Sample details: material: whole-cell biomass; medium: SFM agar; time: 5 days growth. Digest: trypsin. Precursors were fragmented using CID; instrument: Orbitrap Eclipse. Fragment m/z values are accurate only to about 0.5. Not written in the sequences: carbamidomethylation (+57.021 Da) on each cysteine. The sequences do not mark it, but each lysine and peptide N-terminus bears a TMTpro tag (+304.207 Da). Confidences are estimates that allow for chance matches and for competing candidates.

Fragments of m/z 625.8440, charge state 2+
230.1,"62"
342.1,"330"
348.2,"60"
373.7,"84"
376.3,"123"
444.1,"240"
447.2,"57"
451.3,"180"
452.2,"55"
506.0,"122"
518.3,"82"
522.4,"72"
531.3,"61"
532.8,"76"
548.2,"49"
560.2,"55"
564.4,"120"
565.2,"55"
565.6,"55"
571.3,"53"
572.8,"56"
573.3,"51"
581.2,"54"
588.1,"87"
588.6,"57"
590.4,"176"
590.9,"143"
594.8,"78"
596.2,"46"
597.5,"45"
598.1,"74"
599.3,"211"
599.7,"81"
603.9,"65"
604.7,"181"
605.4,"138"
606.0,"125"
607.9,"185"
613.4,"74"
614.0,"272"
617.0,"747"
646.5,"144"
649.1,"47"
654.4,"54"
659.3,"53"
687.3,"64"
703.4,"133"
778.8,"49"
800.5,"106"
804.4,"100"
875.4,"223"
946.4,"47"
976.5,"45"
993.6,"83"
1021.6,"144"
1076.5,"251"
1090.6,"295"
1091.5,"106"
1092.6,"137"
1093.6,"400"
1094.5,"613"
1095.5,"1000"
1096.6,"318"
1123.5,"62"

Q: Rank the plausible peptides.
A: AAAQGPFER [99%]

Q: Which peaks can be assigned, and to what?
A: 617.0 [p-H2O++]; 1076.5 [b8+]; 875.4 [y8+]; 451.3 [y3+]; 646.5 [b4+]; 605.4 [y5+]; 703.4 [b5+]; 376.3 [b1+]; 800.5 [b6+]; 804.4 [y7+]; 518.3 [b3+]; 531.3 [y4-NH3+]; 348.2 [a1+]; 447.2 [b2+]; 452.2 [y3+ isotope]

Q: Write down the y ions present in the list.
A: y3, y5, y7 and y8.

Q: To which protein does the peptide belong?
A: Aminotransferase, DegT family (KY5_6967c, A0A291QKK9), residues 671 to 679.

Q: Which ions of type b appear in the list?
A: b1, b2, b3, b4, b5, b6 and b8.